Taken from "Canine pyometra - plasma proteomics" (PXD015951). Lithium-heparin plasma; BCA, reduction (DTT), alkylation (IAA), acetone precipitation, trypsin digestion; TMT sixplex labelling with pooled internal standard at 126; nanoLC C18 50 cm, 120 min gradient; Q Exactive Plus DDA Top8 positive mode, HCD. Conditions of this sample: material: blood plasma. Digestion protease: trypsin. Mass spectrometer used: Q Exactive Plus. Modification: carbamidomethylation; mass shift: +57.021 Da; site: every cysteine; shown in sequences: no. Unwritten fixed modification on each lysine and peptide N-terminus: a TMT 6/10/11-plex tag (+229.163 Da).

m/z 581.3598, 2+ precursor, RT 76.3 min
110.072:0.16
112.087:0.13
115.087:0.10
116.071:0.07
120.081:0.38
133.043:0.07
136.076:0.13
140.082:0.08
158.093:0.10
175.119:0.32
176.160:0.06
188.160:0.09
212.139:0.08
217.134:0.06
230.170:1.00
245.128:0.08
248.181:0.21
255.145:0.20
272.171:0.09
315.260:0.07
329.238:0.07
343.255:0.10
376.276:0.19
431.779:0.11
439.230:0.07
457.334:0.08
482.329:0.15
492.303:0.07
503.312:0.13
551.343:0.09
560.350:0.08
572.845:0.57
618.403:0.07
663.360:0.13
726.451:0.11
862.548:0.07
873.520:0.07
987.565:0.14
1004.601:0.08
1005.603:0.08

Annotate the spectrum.
112.087 imm R-NH3, 120.081 imm F, 158.093 y1-NH3+, 175.119 y1+, 230.170 cleaved tag, 255.145 y2-NH3+, 272.171 y2+, 315.260 a1+, 343.255 b1+, 482.329 b2-NH3+, 572.845 precursor-NH3++, 663.360 y5+, 726.451 b4-NH3+, 873.520 b5-NH3+

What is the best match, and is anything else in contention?
IRPFFPR
Confidence in the match: fairly high, 95%